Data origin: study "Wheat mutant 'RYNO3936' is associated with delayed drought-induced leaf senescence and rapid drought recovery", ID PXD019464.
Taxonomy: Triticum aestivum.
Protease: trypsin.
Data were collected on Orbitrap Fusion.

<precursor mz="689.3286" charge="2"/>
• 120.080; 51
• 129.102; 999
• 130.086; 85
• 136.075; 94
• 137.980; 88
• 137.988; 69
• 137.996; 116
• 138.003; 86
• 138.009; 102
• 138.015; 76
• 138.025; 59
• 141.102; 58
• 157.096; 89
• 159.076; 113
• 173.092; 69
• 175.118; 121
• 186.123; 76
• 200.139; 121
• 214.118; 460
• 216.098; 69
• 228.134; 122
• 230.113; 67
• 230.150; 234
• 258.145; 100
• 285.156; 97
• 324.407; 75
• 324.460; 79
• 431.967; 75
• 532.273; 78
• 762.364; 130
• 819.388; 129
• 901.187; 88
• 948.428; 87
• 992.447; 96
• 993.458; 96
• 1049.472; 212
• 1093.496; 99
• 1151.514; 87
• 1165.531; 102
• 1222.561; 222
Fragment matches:
m/z 175.118: y1
m/z 532.273: y4
m/z 762.364: y6
m/z 992.447: y8
m/z 1093.496: y9
m/z 157.096: b1
m/z 214.118: b2
m/z 285.156: b3
m/z 129.102: a1
m/z 186.123: a2
m/z 173.092: AT internal
m/z 230.113: GAT internal
m/z 993.458: y8 M+1
Peptide: (cam)-VGATTETELEDR
Assignment confidence: uncertain
Not ruled out: VGATTE(cam)TELEDR (outside chance); VGATTETE(cam)LEDR (outside chance)
The peaks do not settle the modification site.
Observed mass: 1376.643 Da